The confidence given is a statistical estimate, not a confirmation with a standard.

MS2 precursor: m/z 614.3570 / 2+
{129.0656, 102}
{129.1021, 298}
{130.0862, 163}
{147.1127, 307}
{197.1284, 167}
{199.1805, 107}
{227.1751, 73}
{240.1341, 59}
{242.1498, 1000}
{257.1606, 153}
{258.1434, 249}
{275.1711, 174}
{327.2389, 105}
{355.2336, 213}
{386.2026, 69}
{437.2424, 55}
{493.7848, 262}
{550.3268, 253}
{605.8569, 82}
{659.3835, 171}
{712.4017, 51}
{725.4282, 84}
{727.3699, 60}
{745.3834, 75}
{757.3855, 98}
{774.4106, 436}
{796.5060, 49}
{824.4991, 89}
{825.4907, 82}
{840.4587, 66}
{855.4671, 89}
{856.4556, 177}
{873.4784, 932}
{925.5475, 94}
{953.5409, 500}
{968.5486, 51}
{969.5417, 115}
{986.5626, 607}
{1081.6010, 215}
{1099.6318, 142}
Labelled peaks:
b2 129.07
y1-H2O 129.10
y1-NH3 130.09
y1 147.11
internal LL-CO 199.18
internal LL 227.18
b3 242.15
y2-H2O 257.16
y2-NH3 258.14
y2 275.17
a4 327.24
b4 355.23
y3-H2O 386.20
y7 2+ 437.24
y8 2+ 493.78
y9 2+ 550.33
y5 659.38
b7 725.43
y6-NH3 757.39
y6 774.41
a8 796.51
b8 824.50
y7-H2O 855.47
y7-NH3 856.46
y7 873.48
a9 925.55
b9 953.54
y8-H2O 968.55
y8-NH3 969.54
y8 986.56
b10 1081.60
Proposed peptide: GALLVDRVEQK [99%]
Theoretical neutral mass: 1226.6983 Da | Precursor mass error: +0.9 ppm | Bonds covered: 9 of 10 | Observed mass: 1226.699 Da | Residues whose order the peaks leave open: G1-A2

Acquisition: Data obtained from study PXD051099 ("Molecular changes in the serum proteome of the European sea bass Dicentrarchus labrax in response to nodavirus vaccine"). The sample originates from Dicentrarchus labrax. Sample details: material: blood serum. The proteins underwent trypsin digestion. Data acquired on Orbitrap Exploris 480.